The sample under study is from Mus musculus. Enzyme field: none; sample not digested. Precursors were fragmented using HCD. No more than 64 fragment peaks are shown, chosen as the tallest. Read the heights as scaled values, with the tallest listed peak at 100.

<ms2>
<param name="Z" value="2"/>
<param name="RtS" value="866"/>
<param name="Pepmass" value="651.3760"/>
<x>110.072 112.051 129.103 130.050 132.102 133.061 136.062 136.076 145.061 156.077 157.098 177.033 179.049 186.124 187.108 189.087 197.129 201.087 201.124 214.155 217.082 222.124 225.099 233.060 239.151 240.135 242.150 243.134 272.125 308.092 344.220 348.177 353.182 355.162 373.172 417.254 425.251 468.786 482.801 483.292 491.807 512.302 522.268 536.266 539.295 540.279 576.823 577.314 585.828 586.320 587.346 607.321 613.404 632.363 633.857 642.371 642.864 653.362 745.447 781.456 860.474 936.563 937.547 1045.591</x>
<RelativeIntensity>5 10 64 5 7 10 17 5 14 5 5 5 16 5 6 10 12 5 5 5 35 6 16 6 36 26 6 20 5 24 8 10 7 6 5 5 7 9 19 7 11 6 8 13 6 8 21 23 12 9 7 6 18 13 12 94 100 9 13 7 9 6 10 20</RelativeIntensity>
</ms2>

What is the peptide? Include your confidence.
1. QKGKDIKGVSEI: 0.99

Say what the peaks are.
129.103: internal GV-CO
132.102: y1
157.098: internal GV
186.124: internal KG
187.108: internal VS
189.087: internal SE-CO
217.082: internal SE
239.151: b2-H2O
240.135: b2-NH3
243.134: y2-H2O
348.177: y3
373.172: internal GVSE
425.251: b4-NH3
468.786: b9-H2O++
512.302: b10-H2O++
539.295: b5-H2O
540.279: b5-NH3
576.823: b11-H2O++
577.314: b11-NH3++
585.828: b11++
587.346: y11++
632.363: y6
642.371: prec-H2O++
642.864: prec-NH3++
653.362: b6-NH3
745.447: y7
781.456: b7-NH3
860.474: y8
936.563: b9-H2O
937.547: b9-NH3
1045.591: y10

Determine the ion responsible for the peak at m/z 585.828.
Ion: b11++. m/z: 585.828. Corresponds to the first 11 residues (QKGKDIKGVSE), charge 2+.

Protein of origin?
Fatty acid-binding protein, liver (Fabp1, P12710), residues 30 to 41.